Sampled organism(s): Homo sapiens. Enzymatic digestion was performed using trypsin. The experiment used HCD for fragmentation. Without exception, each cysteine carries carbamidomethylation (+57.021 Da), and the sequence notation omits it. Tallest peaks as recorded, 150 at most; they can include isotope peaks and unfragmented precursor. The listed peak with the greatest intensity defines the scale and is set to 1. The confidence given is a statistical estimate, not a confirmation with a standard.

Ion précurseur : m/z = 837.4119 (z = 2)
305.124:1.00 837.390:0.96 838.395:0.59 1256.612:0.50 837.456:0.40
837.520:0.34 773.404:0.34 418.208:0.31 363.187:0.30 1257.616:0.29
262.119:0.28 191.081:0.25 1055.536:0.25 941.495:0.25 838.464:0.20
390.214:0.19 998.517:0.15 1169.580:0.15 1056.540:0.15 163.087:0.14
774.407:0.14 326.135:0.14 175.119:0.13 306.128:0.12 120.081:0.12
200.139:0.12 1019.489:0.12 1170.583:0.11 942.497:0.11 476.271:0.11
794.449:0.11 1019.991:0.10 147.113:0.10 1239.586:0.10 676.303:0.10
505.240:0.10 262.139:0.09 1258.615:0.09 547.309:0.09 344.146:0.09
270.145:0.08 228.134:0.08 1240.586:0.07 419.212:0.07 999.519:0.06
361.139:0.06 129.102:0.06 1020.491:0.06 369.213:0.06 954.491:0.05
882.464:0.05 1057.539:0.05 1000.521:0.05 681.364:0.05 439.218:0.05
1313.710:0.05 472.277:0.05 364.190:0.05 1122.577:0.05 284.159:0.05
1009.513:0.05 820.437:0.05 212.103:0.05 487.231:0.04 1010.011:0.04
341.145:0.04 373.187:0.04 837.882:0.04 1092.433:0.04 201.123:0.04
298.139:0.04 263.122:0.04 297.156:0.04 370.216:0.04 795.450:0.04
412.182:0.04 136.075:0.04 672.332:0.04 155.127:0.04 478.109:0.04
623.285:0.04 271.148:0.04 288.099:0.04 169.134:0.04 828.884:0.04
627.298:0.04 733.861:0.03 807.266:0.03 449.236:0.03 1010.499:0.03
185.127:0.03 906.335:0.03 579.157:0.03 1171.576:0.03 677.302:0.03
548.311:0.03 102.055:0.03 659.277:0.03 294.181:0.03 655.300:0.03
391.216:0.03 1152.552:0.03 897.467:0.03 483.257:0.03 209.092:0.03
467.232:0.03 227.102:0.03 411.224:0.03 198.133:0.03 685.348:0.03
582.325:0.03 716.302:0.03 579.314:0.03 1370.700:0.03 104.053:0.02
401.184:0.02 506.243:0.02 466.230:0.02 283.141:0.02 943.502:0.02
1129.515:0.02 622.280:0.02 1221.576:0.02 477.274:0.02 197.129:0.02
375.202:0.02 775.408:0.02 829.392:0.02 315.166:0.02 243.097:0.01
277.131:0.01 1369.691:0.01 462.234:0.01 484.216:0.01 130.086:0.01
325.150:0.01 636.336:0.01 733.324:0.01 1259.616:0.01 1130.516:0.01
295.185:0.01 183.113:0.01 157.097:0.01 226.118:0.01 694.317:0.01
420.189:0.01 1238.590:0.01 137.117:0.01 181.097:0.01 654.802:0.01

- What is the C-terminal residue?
  Lysine, i.e. K.

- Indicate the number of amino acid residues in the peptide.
  It contains 16 residues.

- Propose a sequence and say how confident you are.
  (+43.01)-FNISNGGPAPEAITDK
Probability correct: 99%
Other candidates: none

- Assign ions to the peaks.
  147.113 y1 | 262.139 y2 | 363.187 y3 | 476.271 y4 | 547.309 y5 | 773.404 y7 | 941.495 y9 | 998.517 y10 | 1055.536 y11 | 1169.580 y12 | 1256.612 y13 | 1369.691 y14 | 685.348 y14++ | 191.081 b1 | 305.124 b2 | 418.208 b3 | 505.240 b4 | 676.303 b6 | 733.324 b7 | 129.102 y1-H2O | 130.086 y1-NH3 | 1152.552 y12-NH3 | 1238.590 y13-H2O | 1239.586 y13-NH3 | 733.861 y15-NH3++ | 288.099 b2-NH3 | 401.184 b3-NH3 | 487.231 b4-H2O | 659.277 b6-NH3 | 716.302 b7-NH3 | 163.087 a1 | 277.131 a2 | 390.214 a3 | 183.113 int IS-H2O | 185.127 int AI | 200.139 int NI-CO | 201.123 int IS | 209.092 int PE-H2O | 212.103 int GGP | 226.118 int GPA | 227.102 int PE | 228.134 int NI | 283.141 int GGPA | 297.156 int NIS-H2O | 298.139 int APE | 315.166 int NIS | 411.224 int PEAI | 466.230 int PAPEA | 579.314 int PAPEAI | 627.298 int PEAITD | 102.055 Imm-E | 120.081 Imm-F | 306.128 b2 isotope | 364.190 y3 isotope | 391.216 a3 isotope | 419.212 b3 isotope | 477.274 y4 isotope | 506.243 b4 isotope | 548.311 y5 isotope | 677.302 b6 isotope | 774.407 y7 isotope | 775.408 y7 2nd isotope | 942.497 y9 isotope | 943.502 y9 2nd isotope | 999.519 y10 isotope | 1000.521 y10 2nd isotope | 1056.540 y11 isotope | 1057.539 y11 2nd isotope | 1170.583 y12 isotope | 1240.586 y13-NH3 isotope | 1257.616 y13 isotope | 1258.615 y13 2nd isotope | 1259.616 y13 3rd isotope | 1370.700 y14 isotope